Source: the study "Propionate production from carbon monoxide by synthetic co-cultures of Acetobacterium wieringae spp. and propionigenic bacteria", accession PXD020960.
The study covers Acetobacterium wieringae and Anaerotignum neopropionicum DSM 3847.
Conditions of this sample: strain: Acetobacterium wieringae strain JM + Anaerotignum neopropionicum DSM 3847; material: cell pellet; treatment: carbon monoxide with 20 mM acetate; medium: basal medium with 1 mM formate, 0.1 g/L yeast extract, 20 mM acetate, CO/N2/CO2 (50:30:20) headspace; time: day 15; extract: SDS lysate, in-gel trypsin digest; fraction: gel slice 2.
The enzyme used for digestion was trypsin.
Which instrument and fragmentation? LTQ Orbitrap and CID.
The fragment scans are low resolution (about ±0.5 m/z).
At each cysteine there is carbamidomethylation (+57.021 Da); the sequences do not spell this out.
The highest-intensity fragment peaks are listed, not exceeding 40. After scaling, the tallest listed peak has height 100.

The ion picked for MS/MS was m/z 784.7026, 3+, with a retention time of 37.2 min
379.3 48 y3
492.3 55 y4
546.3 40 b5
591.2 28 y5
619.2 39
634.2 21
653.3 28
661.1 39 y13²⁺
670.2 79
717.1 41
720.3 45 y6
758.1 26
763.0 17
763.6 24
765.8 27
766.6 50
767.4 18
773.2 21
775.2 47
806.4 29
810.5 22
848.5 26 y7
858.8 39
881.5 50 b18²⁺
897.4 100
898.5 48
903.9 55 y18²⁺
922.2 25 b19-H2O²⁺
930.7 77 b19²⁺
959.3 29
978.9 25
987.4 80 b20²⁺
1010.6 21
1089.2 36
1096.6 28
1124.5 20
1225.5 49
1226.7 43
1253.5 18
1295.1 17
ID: IGVFEPTTGENGGGGMQEVLGM[Oxidation]R (confidence 0.90)
Formula: C98H158N28O35S2 | Theoretical neutral mass: 2351.0886 Da | Precursor mass error: -1.1 ppm | Explained intensity: 37% | Backbone bonds with an ion: 7 of 22 | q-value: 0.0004 | Protein: Leucine-, isoleucine-, valine-, threonine-, and alanine-binding protein (braC_1, A0A136WHP6) | Protein's organism: Anaerotignum neopropionicum | Neutral mass: 2351.086 Da